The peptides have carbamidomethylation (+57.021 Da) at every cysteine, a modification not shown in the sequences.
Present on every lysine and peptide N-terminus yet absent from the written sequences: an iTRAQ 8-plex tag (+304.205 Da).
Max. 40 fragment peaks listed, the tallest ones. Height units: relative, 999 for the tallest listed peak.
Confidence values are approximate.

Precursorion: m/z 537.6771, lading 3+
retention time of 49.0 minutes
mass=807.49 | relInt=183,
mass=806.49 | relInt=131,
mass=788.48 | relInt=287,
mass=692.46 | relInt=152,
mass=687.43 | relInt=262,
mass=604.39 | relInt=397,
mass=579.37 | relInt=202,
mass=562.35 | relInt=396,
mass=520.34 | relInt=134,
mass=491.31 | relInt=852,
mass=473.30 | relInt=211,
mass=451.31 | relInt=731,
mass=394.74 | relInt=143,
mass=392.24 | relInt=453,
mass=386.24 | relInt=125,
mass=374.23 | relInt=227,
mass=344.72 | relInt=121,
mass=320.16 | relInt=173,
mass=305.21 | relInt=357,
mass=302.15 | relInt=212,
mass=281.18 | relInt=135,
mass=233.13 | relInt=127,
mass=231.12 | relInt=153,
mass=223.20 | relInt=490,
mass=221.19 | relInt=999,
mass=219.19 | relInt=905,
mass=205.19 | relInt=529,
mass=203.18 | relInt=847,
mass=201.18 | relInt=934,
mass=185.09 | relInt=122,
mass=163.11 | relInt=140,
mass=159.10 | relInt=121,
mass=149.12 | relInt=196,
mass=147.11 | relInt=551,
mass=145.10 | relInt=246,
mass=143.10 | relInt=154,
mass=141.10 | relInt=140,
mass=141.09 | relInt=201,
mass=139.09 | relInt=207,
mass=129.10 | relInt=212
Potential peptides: {"SVLTTLIQK": "very high, 99%"}
Mods: only the fixed ones
Elemental formula: C59[13C]14H131N17[15N]2O20
Precursor error: -8.3 ppm
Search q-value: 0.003
Order taken from the database: none
Annotated peaks: 451.31 = y1 | 579.37 = y2 | 392.24 = b1 | 491.31 = b2 | 604.39 = b3 | 806.49 = b5 | 562.35 = y2-NH3 | 473.30 = b2-H2O | 687.43 = b4-H2O | 788.48 = b5-H2O | 305.21 = tag ion

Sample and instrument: Origin (species): Capra hircus. Experimental condition: strain: Anhui white goat; material: ovary; itraq mix: prepubertal and pubertal ovaries. Enzyme used for proteolysis: trypsin. Note that the instrument was Q Exactive HF.